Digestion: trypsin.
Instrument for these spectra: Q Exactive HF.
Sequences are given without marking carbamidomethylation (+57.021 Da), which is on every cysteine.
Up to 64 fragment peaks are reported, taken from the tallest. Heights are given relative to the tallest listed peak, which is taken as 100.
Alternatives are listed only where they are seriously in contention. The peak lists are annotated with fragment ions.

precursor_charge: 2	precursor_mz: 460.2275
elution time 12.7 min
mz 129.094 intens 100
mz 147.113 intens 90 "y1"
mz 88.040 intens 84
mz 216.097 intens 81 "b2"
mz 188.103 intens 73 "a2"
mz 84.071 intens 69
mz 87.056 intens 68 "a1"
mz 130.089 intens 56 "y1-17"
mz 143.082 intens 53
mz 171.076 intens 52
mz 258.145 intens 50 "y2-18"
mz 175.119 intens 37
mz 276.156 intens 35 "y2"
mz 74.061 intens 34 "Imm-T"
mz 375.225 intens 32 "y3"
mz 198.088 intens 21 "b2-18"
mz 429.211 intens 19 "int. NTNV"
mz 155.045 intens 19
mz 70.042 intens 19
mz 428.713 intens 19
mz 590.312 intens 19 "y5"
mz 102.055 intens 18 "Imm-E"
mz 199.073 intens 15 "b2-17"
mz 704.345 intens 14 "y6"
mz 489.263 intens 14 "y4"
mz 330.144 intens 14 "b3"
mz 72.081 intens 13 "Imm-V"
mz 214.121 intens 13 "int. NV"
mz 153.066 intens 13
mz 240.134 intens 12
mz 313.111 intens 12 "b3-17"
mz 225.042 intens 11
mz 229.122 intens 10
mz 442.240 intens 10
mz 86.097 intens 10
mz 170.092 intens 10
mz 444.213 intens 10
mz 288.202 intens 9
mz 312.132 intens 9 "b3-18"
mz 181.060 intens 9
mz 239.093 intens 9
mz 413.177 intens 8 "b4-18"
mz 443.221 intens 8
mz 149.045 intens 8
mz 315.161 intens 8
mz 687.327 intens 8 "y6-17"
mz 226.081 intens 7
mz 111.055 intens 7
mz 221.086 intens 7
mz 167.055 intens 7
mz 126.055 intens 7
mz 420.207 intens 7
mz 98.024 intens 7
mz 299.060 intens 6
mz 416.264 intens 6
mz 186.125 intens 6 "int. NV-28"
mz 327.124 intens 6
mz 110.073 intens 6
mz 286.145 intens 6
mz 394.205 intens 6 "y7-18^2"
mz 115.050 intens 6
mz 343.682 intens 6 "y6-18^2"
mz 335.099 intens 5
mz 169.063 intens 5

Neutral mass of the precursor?
From (m/z − 1.00728) × 2 we get 918.440 Da.

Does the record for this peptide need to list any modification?
Modifications to report: none.

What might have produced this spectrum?
NTNTNVEK
Confidence in the match: near certain, 99%
Other possibilities: -

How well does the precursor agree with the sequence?
The m/z should be 460.2276 in theory, so the error is -0.2 ppm.

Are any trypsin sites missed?
Zero missed sites.

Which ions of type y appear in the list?
y1, y2, y3, y4, y5 and y6.